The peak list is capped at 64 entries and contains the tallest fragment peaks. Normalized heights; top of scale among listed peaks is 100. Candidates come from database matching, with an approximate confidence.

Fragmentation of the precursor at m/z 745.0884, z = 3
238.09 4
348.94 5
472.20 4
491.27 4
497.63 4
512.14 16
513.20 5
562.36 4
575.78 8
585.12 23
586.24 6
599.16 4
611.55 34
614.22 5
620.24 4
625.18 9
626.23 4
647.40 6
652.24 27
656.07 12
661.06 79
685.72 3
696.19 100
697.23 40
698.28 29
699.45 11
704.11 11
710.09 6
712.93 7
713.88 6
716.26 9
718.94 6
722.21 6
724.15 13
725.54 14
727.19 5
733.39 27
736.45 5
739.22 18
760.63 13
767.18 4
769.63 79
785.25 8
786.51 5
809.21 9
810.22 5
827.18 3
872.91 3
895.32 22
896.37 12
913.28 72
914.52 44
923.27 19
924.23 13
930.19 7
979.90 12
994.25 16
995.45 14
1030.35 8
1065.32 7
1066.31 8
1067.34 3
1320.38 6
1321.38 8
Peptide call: (+229.16)-ELLLSQPGTAANIPSHVTR [confident, 99%]
Modifications: a TMT 6/10/11-plex tag on the N-terminus | Elemental formula: C95[13C]4H166N27[15N]O30 | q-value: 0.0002 | Taxon: Mus musculus | Measured neutral mass: 2232.243 Da | Stretches of unproven order: E1-L2, L3-S5, P7-T9, H16-V17
Fragment matches: 472.20 is b2 | 497.63 is y9^2+ | 512.14 is y4 | 513.20 is y4 M+1 | 575.78 is b9-H2O^2+ | 585.12 is b3 or b9^2+ | 599.16 is y5 | 620.24 is b10^2+ | 652.24 is y13-NH3^2+ or y13-H2O^2+ | 656.07 is b11^2+ | 661.06 is y13^2+ | 696.19 is y6 | 697.23 is y6 M+1 | 712.93 is b12^2+ | 716.26 is y14-NH3^2+ or y14-H2O^2+ | 739.22 is prec-H2O^3+ | 767.18 is b5-H2O | 769.63 is b13^2+ | 785.25 is b5 | 809.21 is y7 | 810.22 is y7 M+1 | 895.32 is b6-H2O | 913.28 is b6 | 923.27 is y8 | 924.23 is y8 M+1 | 979.90 is b17^2+ | 994.25 is y9 | 1030.35 is b18^2+ | 1065.32 is y10 | 1320.38 is y13

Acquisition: The sample analysed here came from Mus musculus. The digesting enzyme was trypsin. Fragmentation technique: CID. Fragment tolerance: 0.5 m/z.